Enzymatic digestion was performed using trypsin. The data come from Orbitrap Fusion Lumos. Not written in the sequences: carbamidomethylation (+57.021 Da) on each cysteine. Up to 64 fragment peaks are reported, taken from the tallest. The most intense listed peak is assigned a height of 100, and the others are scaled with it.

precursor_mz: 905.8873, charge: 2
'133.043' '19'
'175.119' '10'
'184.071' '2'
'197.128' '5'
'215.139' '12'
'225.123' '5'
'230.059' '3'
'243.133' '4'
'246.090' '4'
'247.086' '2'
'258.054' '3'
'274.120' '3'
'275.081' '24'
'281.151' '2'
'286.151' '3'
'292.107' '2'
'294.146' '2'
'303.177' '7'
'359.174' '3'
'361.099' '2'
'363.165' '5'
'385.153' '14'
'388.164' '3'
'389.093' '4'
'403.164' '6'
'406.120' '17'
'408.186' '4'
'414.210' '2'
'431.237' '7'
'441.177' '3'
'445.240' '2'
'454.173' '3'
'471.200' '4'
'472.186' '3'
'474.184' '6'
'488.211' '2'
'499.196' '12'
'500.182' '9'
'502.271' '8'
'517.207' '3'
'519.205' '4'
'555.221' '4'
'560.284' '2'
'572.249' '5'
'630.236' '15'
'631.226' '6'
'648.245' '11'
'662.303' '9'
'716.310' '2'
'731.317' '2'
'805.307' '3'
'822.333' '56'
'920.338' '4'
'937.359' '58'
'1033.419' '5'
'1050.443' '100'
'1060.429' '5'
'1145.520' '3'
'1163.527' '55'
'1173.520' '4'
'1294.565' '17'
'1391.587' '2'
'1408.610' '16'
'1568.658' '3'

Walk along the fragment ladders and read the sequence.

The 2+ precursor ion, m/z 905.8873, has neutral mass 1809.760 Da.

Beginning at water plus a proton (19.018), read the y ions from the C-terminus:
y1 175.119: +156.101 = R
y2 303.177: +128.058 = Q
y3 431.237: +128.060 = Q
y4 502.271: +71.034 = A
y5 662.303: +160.032 = C(+57.02)
y6 822.333: +160.030 = C(+57.02)
y7 937.359: +115.026 = D
y8 1050.443: +113.084 = L/I
y9 1163.527: +113.084 = L/I
y10 1294.565: +131.038 = M
y11 1408.610: +114.045 = N
From the last y ion to the whole peptide (MH+): 402.16 = a gap, left open

The b series is read from the N-terminus and starts from a proton (1.007):
b2 243.133: +242.126 = a mass that would fit E + L/I, or K + N
b3 403.164: +160.031 = C(+57.02)
b4 517.207: +114.043 = N
b5 648.245: +131.038 = M

That gives [242.126]CNMLLDCCAQQR; these steps do not settle the rest. L stands for leucine or isoleucine, which have the same mass.

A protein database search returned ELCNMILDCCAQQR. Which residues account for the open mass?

242.126: EL, 242.127 by calculation
Peptide mass: 1809.763 Da (calculated).

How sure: confident
Fragment annotation: 1050.443 y8 | 937.359 y7 | 822.333 y6 | 1163.527 y9 | 275.081 int CN | 133.043 immonium C(cam) | 406.120 int CNM | 1294.565 y10 | 1408.610 y11 | 630.236 b5-H2O | 385.153 b3-H2O | 499.196 b4-H2O | 215.139 a2 | 648.245 b5 | 175.119 y1 | 500.182 b4-NH3 | 662.303 y5 | 502.271 y4 | 431.237 y3 | 303.177 y2 | 403.164 b3 | 631.226 b5-NH3 | 1033.419 y8-NH3 | 225.123 b2-H2O | 243.133 b2 | 920.338 y7-NH3 | 519.205 int LCNM | 246.090 int NM | 805.307 y6-NH3 | 517.207 b4 | 388.164 int LCN | 286.151 y2-NH3 | 359.174 int NMI | 274.120 int LC | 1145.520 y9-H2O | 414.210 y3-NH3 | 1391.587 y11-NH3 | 247.086 int CN-CO